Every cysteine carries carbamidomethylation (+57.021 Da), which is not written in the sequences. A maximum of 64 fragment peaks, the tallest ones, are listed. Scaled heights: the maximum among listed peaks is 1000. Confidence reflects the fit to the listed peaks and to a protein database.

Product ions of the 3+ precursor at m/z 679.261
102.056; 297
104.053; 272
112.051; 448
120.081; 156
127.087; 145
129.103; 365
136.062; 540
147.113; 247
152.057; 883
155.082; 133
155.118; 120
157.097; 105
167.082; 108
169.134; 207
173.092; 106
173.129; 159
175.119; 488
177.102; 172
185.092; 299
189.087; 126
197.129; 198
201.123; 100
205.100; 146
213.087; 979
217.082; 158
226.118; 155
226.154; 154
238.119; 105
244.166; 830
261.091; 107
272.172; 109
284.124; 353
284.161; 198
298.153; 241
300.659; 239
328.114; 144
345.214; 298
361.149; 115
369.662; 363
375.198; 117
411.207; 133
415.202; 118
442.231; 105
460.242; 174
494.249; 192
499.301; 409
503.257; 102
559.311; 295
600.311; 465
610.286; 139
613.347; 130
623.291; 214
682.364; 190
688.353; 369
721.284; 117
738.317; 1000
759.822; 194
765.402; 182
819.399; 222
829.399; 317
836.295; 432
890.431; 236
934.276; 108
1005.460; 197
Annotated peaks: 147.11 = y1 | 244.17 = y2 | 345.21 = y3 | 460.24 = y4 | 559.31 = y5 | 688.35 = y6 | 819.40 = y7 | 890.43 = y8 | 1005.46 = y9 | 934.28 = b7 | 129.10 = y1-18 | 226.15 = y2-18 | 442.23 = y4-18 | 411.21 = b4-98 | 836.30 = b7-98 | 284.12 = int PDA | 328.11 = int DPD | 102.06 = immonium E | 104.05 = immonium M
Proposed sequence: S(ph)RNAT(ph)EDPDAMEVDTPK (very strong, 99%)
Chemical formula: C75H124N22O38P2S
Bond coverage: 10 of 16
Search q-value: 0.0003
Taxon: Neurospora crassa
Observed mass: 2034.761 Da
Order not shown by the fragments: S1-D7

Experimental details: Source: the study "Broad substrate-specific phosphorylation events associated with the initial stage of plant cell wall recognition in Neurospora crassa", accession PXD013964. This one is from Neurospora crassa. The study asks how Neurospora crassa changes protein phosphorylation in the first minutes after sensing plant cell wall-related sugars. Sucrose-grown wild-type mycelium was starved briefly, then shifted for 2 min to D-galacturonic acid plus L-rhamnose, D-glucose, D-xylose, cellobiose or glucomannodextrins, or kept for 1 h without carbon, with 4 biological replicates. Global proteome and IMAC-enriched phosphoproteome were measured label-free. Conditions of this sample: strain: FGSC 2489; genotype: wild type; medium: Vogel's salts, pre-grown on 2% sucrose; treatment: D-glucose; dose: 2 mM; time: 2 minute; extract: IMAC phosphopeptide enrichment. The digestion used trypsin. Instrument used: Q Exactive.